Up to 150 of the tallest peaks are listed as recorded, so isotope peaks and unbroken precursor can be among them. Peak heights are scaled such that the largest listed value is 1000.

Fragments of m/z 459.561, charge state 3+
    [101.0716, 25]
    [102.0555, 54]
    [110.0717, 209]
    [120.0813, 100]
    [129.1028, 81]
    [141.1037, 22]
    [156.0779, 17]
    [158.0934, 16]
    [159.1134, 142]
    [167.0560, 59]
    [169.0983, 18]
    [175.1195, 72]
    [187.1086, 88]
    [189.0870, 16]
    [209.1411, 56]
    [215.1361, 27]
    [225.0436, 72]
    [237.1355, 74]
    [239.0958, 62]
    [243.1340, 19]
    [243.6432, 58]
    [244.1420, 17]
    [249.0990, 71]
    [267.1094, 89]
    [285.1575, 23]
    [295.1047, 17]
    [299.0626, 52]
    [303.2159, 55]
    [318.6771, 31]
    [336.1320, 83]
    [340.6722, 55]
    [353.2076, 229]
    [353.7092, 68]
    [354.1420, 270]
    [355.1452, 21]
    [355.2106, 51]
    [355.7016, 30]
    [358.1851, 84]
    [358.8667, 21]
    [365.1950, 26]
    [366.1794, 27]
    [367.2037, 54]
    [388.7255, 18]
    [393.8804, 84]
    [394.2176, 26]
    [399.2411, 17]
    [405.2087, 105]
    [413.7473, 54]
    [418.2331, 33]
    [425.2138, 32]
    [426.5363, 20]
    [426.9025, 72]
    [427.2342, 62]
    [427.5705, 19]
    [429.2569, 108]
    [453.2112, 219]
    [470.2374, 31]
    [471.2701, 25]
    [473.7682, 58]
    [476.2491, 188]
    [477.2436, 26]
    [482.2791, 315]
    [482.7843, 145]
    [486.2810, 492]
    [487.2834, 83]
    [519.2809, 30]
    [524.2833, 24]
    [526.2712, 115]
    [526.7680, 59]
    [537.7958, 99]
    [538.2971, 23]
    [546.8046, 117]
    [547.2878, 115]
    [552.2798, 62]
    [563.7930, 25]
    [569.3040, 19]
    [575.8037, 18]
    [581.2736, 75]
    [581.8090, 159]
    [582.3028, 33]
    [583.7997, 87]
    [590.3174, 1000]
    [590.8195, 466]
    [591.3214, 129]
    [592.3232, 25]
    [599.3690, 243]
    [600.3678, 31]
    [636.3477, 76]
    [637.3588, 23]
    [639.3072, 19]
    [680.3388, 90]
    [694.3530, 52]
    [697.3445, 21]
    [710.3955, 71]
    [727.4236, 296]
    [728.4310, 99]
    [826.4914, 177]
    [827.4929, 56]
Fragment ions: y2 +RK at 303.2159, y6 at 697.3445, y11^2 at 639.3072, b2 +VS at 187.1086, b4 +EH at 453.2112, b5 +V at 552.2798, b6 +Q at 680.3388, b6^2 at 340.6722, y1-H2O at 129.1028, y4-H3PO4 at 429.2569, y4-H3PO4^2 at 215.1361, y5-H3PO4 at 486.2810, y5-H3PO4^2 at 243.6432, y6-H3PO4 at 599.3690, y7-H3PO4 at 727.4236, y8-H3PO4 at 826.4914, y8-H3PO4^2 at 413.7473, y9-H3PO4^2 at 482.2791, y10-H3PO4^2 at 546.8046, y11-H3PO4^2 at 590.3174, b2-H2O at 169.0983, a2 at 159.1134, a4 at 425.2138, a5 at 524.2833, parent-H3PO4^3 at 426.9025, internal HV-CO at 209.1411, internal HV at 237.1355, internal EH-H2O at 249.0990, internal EH at 267.1094, internal SEH-H2O at 336.1320, internal SEH at 354.1420, internal HVQ at 365.1950, internal EHV at 366.1794, immonium Q at 101.0716, immonium E at 102.0555, immonium H at 110.0717, y5-H3PO4^2 isotope at 244.1420, internal SEH isotope at 355.1452, parent-H3PO4^3 isotope at 427.2342, parent-H3PO4^3 2nd isotope at 427.5705, y9-H3PO4^2 isotope at 482.7843, y5-H3PO4 isotope at 487.2834, y11-H3PO4^2 isotope at 590.8195, y11-H3PO4^2 2nd isotope at 591.3214, y6-H3PO4 isotope at 600.3678, y7-H3PO4 isotope at 728.4310, y8-H3PO4 isotope at 827.4929
ID: VSEHVQLGGS(+79.97)RK [0.99]
Modifications: phosphorylation on S10; Chemical formula: C54H94N19O21P; Matched intensity: 68%; Bonds covered: 6 of 11; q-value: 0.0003; Protein match: ZM domain-containing protein (hpo-34, Q6A2D2); Location: 1212-1223

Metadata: The biological material was derived from Caenorhabditis elegans. Sample conditions: material: whole animals, neuronal proteins labelled by TurboID; genotype: pan-neuronal pkc-1(A160E) gain of function; pan-neuronal TurboID; time: young adult; extract: streptavidin-enriched proteins, phosphopeptides. The peptides result from digestion with trypsin. MS instrument: Q Exactive HF | fragmentation: HCD.